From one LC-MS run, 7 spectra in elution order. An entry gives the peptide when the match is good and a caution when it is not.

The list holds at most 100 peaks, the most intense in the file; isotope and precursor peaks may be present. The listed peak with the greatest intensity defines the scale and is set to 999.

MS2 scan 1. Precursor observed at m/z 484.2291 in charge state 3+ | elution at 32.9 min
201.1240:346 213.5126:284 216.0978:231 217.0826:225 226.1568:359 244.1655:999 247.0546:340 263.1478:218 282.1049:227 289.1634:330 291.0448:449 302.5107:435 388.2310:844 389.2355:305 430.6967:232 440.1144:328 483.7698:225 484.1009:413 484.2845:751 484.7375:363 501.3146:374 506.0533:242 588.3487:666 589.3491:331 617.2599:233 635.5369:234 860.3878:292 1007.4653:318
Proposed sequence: TNEVFKDDEEPK
How sure: fairly high, 90%
PTMs: none
Calculated monoisotopic mass: 1449.6624 Da
Explained intensity: 20%
Backbone bonds with an ion: 4 of 11
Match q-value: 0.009
Taxon: Homo sapiens
Marked peaks: y2 244.1655 | y7 860.3878 | y7^2 430.6967 | y8 1007.4653 | b2 216.0978

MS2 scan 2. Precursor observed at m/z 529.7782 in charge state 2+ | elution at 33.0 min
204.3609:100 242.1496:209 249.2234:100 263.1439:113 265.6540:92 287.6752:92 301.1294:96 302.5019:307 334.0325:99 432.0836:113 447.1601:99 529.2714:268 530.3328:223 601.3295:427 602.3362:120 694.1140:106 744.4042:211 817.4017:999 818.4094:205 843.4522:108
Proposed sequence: LQSEPESIR
How sure: low, 60%
Marked peaks: y5 601.3295 | y7 817.4017 | b2 242.1496 | y5+i 602.3362 | y7+i 818.4094

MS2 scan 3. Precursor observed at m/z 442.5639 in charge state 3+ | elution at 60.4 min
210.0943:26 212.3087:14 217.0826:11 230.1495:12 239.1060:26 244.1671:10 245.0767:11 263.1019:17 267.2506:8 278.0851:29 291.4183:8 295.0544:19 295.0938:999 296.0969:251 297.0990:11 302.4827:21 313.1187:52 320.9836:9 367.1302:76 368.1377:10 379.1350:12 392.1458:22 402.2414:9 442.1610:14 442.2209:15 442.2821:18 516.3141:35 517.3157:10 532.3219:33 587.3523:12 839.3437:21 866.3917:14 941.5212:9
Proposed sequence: unknown

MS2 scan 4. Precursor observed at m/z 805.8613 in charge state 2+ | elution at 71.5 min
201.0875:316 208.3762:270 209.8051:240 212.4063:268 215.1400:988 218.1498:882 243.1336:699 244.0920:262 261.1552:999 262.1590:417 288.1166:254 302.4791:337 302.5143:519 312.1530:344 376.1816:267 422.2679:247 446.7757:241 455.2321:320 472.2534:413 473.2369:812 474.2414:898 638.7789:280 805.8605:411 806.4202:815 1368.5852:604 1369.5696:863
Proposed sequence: no peptide assigned

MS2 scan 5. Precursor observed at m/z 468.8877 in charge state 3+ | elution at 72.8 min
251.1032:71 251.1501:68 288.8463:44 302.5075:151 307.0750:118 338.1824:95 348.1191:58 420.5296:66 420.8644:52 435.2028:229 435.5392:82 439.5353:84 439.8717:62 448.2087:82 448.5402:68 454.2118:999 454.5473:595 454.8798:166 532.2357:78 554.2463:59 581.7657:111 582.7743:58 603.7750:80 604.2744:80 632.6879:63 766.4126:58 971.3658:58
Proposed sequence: unassigned

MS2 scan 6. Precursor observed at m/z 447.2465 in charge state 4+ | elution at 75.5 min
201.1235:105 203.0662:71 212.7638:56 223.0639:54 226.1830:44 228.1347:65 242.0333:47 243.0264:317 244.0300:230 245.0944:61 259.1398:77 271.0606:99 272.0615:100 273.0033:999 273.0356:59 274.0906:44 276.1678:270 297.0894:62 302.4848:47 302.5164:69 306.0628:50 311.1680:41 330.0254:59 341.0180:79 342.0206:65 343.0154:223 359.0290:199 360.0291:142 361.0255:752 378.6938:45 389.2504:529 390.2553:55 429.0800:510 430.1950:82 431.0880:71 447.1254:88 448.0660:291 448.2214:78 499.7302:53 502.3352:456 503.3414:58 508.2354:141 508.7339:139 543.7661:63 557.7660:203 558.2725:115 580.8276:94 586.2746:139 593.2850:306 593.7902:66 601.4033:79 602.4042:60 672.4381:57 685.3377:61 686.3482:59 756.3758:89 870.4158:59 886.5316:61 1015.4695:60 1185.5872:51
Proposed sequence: SDLNPVHHDVAVLLTR
How sure: high, 99%
PTMs: none
Calculated monoisotopic mass: 1784.9533 Da
Explained intensity: 37%
Backbone bonds with an ion: 10 of 15
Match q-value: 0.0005
Taxon: Homo sapiens
Marked peaks: y2 276.1678 | y3 389.2504 | y4 502.3352 | y5 601.4033 | y6 672.4381 | y8 886.5316 | y10^2 580.8276 | b2 203.0662 | b4 430.1950 | b9 1015.4695 | b9^2 508.2354 | b10^2 557.7660 | b11 1185.5872 | b11^2 593.2850 | y2-17 259.1398 | int. PVHHD 586.2746 | int. PVHHDV 685.3377 | y3+i 390.2553 | y4+i 503.3414 | b9^2+i 508.7339 | b10^2+i 558.2725 | b11^2+i 593.7902 | y5+i 602.4042

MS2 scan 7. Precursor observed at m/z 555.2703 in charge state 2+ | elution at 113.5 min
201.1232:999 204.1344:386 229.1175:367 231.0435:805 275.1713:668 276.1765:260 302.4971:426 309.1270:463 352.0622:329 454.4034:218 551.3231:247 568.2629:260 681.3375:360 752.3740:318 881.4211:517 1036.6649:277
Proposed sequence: DLEALMFDR
How sure: fairly high, 95%
PTMs: none
Calculated monoisotopic mass: 1108.5223 Da
Explained intensity: 37%
Backbone bonds with an ion: 3 of 8
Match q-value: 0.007
Taxon: Homo sapiens
Marked peaks: y5 681.3375 | y6 752.3740 | y7 881.4211 | b2 229.1175 | a2 201.1232

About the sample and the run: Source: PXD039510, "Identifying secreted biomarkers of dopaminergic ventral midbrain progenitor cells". Source organism: Homo sapiens. Day 17 low-protein (0.2% N2) culture supernatant: urea denaturation, DTT/IAA, ethanol precipitation, trypsin digestion, iRT peptides; vesicles enriched by ultracentrifugation. Label-free DDA/DIA on Q Exactive HF-X. Sample conditions: method: label-free LC-MS/MS, Q Exactive HF-X. The protease used was trypsin. Peptides were fragmented with HCD.